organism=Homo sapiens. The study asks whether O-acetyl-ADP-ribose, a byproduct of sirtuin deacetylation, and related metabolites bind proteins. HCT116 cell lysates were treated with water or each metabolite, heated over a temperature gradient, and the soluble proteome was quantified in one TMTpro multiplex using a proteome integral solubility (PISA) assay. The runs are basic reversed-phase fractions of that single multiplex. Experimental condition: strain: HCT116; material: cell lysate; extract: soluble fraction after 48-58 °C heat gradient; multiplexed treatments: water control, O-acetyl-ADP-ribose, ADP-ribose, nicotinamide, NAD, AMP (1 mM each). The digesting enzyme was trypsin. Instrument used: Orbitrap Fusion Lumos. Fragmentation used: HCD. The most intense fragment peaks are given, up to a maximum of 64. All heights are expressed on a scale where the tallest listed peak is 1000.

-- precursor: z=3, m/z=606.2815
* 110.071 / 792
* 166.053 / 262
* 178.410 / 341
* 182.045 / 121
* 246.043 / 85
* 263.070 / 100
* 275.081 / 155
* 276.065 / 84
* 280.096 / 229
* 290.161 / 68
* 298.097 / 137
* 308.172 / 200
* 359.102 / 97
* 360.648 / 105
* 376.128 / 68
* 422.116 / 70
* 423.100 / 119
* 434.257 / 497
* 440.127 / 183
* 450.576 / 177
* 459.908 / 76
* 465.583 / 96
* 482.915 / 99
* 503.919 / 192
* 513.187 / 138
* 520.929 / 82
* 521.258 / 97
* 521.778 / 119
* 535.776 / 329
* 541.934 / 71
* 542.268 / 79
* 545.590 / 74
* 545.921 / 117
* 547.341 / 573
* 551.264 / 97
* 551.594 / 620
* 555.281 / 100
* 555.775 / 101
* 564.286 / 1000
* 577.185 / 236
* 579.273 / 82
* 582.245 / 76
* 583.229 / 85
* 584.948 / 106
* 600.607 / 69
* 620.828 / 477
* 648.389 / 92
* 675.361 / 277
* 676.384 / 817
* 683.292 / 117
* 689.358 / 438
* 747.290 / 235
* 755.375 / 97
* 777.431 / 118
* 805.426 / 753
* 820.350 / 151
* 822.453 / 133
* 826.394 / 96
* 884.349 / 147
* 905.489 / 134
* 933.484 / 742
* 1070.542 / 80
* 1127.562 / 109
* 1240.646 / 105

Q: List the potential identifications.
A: [+304.2071]-ELEEQHGIHC[+57.0215]NM[+15.9949]
Certainty: 99%
Other contenders: none close

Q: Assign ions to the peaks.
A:
| m/z | ion |
|---|---|
| 166.053 | y1 |
| 280.096 | y2 |
| 440.127 | y3 |
| 577.185 | y4 |
| 747.290 | y6 |
| 884.349 | y7 |
| 434.257 | b1 |
| 547.341 | b2 |
| 676.384 | b3 |
| 805.426 | b4 |
| 933.484 | b5 |
| 1070.542 | b6 |
| 535.776 | b6(2+) |
| 1127.562 | b7 |
| 564.286 | b7(2+) |
| 1240.646 | b8 |
| 620.828 | b8(2+) |
| 689.358 | b9(2+) |
| 826.394 | b11(2+) |
| 263.070 | y2-NH3 |
| 376.128 | y3-CH4SO |
| 422.116 | y3-H2O |
| 423.100 | y3-NH3 |
| 513.187 | y4-CH4SO |
| 820.350 | y7-CH4SO |
| 683.292 | y11-H2O(2+) |
| 555.281 | b7-H2O(2+) |
| 555.775 | b7-NH3(2+) |
| 648.389 | a3 |
| 777.431 | a4 |
| 905.489 | a5 |
| 584.948 | parent-CH4SO(3+) |
| 600.607 | parent-NH3(3+) |
| 275.081 | internal C[+57.0215]N |
| 298.097 | internal HC[+57.0215] |
| 308.172 | internal HGI |
| 110.071 | imm H |

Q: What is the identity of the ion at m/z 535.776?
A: The m/z 535.776 peak is b6(2+), meaning the first 6 residues (ELEEQH), charge 2+.

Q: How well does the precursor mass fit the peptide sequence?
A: The m/z calculates to 606.2808, so the error is +1.2 ppm.

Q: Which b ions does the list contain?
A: b1, b2, b3, b4, b5, b6, b7, b8, b9 and b11.